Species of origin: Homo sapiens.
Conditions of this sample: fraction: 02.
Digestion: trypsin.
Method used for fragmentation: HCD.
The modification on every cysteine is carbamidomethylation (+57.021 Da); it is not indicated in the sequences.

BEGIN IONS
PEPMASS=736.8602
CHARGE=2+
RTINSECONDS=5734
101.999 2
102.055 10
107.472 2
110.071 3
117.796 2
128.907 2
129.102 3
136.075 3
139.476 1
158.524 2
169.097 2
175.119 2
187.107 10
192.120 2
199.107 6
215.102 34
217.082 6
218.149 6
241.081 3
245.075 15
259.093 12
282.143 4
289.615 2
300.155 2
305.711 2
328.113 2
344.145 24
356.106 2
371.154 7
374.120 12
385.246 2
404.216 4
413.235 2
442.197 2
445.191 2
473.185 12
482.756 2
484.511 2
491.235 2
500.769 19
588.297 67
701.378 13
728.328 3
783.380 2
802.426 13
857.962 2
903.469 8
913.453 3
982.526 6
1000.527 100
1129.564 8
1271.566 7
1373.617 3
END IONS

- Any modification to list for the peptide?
  None.

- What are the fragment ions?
  102.06 immonium E; 129.10 y1-H2O; 187.11 a2; 199.11 internal PT; 215.10 b2; 217.08 internal DE-CO; 218.15 y2; 241.08 internal EE-H2O; 245.08 internal DE; 259.09 internal EE; 282.14 internal PTT-H2O; 300.16 internal PTT; 344.15 b3; 356.11 internal DEE-H2O; 371.15 internal PSGE; 374.12 internal DEE; 404.22 y4; 413.24 internal PTTL; 445.19 a4; 473.19 b4; 500.77 y10^2+; 588.30 y6; 701.38 y7; 802.43 y8; 903.47 y9; 982.53 y10-H2O; 1000.53 y10; 1129.56 y11; 1373.62 y13

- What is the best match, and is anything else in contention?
  VDEEPTTLPSGEAK
ID confidence: 99%
Alternative assignments: none

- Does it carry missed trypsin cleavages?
  None present.